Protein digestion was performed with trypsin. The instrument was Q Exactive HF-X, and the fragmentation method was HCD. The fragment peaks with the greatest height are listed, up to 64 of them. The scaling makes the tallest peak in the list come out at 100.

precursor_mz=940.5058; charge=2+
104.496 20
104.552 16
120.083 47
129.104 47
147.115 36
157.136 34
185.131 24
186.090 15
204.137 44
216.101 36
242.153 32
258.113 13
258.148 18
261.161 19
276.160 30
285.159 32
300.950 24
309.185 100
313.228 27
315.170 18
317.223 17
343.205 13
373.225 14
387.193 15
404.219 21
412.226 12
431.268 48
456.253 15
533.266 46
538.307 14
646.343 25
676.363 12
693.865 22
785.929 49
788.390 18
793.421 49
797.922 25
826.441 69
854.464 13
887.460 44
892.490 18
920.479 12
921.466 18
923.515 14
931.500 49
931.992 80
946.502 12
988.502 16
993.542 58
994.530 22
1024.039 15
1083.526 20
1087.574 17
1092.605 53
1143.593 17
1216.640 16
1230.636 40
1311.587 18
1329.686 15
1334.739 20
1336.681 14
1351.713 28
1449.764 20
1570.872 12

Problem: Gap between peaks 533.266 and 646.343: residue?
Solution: The gap equals 113.077 and corresponds to leucine or isoleucine (L/I), which has a residue mass of 113.084.

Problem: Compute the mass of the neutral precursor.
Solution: The calculation (m/z − 1.00728) × 2 returns 1878.997 Da.

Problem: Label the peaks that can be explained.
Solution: y1 +K 147.12 | y2 +E 276.16 | y3 +Q 404.22 | y4 +E 533.27 | y5 +I 646.34 | y6 +F 793.42 | y7 +V 892.49 | y8 +T 993.54 | y9 +V 1092.61 | y11 +NK 1334.74 | y14^2 +STE 826.44 | b7 788.39 | b8 +V 887.46 | b9 +T 988.50 | b10 +V 1087.57 | y1-H2O 129.10 | y2-H2O 258.15 | y3-NH3 387.19 | b11-H2O 1216.64 | parent-H2O^2 931.50 | parent-NH3^2 931.99 | imm(F) 120.08

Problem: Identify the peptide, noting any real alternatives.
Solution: LDSTENKVTVFIEQEK
Est. probability: 90%
Alternatives: nothing close

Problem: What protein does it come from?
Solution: Uncharacterized protein (MX635_04890, A0AAW8R7E3, Carnobacterium divergens), residues 29 to 44 (other genes whose proteins hold it: 1).

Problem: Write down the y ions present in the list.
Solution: y1, y2, y3, y4, y5, y6, y7, y8, y9, y11 and y14.

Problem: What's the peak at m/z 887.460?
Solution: At m/z 887.460: b8, corresponding to the first 8 residues (LDSTENKV), charge 1+.

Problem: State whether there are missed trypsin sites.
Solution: missed=1; after K7.